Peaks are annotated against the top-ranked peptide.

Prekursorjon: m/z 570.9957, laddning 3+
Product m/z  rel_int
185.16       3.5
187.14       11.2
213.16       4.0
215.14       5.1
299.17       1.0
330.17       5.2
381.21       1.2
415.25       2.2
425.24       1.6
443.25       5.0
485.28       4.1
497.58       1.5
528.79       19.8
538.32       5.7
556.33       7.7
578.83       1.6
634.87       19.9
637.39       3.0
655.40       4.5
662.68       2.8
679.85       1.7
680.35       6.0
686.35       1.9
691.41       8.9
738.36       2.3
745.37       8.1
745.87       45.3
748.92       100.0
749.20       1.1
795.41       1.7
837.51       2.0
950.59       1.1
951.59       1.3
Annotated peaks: 485.28 y8++, 528.79 y9++ +S, 634.87 y11++ +LV, 691.41 y12++ +L, 748.92 y13++ +D, 215.14 b2 +TI, 330.17 b3 +D, 443.25 b4 +L, 556.33 b5 +L, 655.40 b6 +V, 425.24 b4-H2O, 538.32 b5-H2O, 637.39 b6-H2O, 187.14 a2, 415.25 a4, 185.16 internal LV-CO, 213.16 internal LV
Plausible peptides:
#1 TIDLLVSPEELAVRR 90%
Modified residues: none
Formula: C75H131N21O24
Theoretical neutral mass: 1709.9676 Da
Error: -1.4 ppm
Bond coverage: 6 of 14
Precursor neutral mass: 1709.965 Da
Residues whose order the peaks leave open: T1-I2, P8-R15

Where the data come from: Sample conditions: organism: acid mine drainage microbial community; material: biofilm; time: time point 0; setting: laboratory bioreactor, 40 °C, aerobic. Enzyme used for proteolysis: trypsin. Measured on LTQ Orbitrap Velos (CID).